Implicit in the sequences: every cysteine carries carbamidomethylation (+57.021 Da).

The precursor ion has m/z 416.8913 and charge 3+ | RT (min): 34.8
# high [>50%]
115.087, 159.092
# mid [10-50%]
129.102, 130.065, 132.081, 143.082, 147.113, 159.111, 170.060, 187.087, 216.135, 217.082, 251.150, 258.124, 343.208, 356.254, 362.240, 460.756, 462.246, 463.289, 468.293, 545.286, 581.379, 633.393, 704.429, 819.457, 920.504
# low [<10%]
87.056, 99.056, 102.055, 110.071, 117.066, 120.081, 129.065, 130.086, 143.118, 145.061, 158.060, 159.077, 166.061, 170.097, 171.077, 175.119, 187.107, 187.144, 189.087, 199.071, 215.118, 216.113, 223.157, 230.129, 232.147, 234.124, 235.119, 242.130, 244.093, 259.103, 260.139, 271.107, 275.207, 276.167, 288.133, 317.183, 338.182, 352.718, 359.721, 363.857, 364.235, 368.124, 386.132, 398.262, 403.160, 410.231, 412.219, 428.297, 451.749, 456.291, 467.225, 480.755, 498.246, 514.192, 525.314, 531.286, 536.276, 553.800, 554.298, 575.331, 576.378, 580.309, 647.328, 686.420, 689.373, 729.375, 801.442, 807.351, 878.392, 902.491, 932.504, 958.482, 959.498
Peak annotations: 147.11 (y1 +K); 275.21 (y2 +K); 362.24 (y3 +S); 463.29 (y4 +T); 232.15 (y4++); 633.39 (y6 +GL); 704.43 (y7 +A); 352.72 (y7++); 819.46 (y8 +D); 410.23 (y8++); 920.50 (y9 +T); 460.76 (y9++); 553.80 (y10++ +W); 143.08 (b2 +AA); 129.10 (y1-H2O); 130.09 (y1-NH3); 686.42 (y7-H2O); 801.44 (y8-H2O); 902.49 (y9-H2O); 451.75 (y9-H2O++); 545.29 (y10-NH3++); 580.31 (y11-H2O++); 115.09 (a2); 129.07 (int(AG)); 171.08 (int(TS-H2O)); 189.09 (int(TS)); 199.07 (int(TD-H2O)); 216.14 (int(SK)); 217.08 (int(TD)); 230.13 (int(AW-CO)); 244.09 (int(DAG)); 258.12 (int(AW)); 260.14 (int(WT-CO)); 288.13 (int(WT)); 317.18 (int(TSK)); 403.16 (int(WTD)); 159.09 (immonium W); 554.30 (y10++ iso1)
Best hit: AAWTDAGLTSKK (prob. 0.99)
Elemental formula: C55H89N15O18; Calculated monoisotopic mass: 1247.6510 Da; Intensity explained: 58%; Taxon: Homo sapiens

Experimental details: Organism: Homo sapiens. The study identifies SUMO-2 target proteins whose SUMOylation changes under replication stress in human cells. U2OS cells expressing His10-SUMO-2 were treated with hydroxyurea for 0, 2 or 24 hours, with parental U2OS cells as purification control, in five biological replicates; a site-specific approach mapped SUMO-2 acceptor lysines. Recorded for this sample: strain: U2OS; treatment: untreated; time: 0 h; extract: His10-SUMO-2 conjugate purification (denaturing). Digestion enzyme: trypsin. Fragmentation: HCD.